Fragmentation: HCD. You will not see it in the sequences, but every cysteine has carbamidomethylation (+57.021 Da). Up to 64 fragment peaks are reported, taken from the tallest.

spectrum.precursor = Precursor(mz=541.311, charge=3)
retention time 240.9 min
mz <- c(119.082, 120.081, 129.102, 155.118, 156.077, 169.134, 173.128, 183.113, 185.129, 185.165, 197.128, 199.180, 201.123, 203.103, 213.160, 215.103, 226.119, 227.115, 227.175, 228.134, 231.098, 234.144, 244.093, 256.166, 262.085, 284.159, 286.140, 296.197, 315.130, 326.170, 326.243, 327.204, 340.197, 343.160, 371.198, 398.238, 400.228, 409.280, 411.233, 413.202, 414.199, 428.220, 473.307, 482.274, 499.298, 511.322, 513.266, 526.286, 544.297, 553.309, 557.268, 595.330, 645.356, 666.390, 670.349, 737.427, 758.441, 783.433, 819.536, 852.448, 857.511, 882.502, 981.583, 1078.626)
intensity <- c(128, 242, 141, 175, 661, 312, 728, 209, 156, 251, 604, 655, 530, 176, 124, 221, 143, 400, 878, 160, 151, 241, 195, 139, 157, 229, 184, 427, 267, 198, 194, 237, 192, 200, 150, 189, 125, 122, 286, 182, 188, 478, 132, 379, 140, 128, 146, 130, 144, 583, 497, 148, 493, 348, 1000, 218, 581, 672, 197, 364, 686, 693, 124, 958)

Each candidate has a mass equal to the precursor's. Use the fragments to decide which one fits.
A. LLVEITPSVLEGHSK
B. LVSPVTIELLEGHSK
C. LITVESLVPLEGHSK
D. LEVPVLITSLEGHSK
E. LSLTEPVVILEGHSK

E fits best. In terms of matched b and y ions, the counts are 7 for A, 7 for B, 6 for C, 5 for D and 11 for E.

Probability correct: 99%
Peak assignments: 670.349 is y6 | 1078.626 is y10 | 173.128 is a2 | 882.502 is y8 | 783.433 is y7 | 201.123 is b2 | 557.268 is y5 | 428.220 is y4 | 296.197 is b3-H2O | 234.144 is y2 | 183.113 is b2-H2O | 326.170 is int. EPV | 326.243 is int. VIL | 371.198 is y3 | 595.330 is y11-H2O^2 | 544.297 is b5 | 129.102 is y1-H2O | 526.286 is b5-H2O | 981.583 is y9 | 409.280 is int. PVVI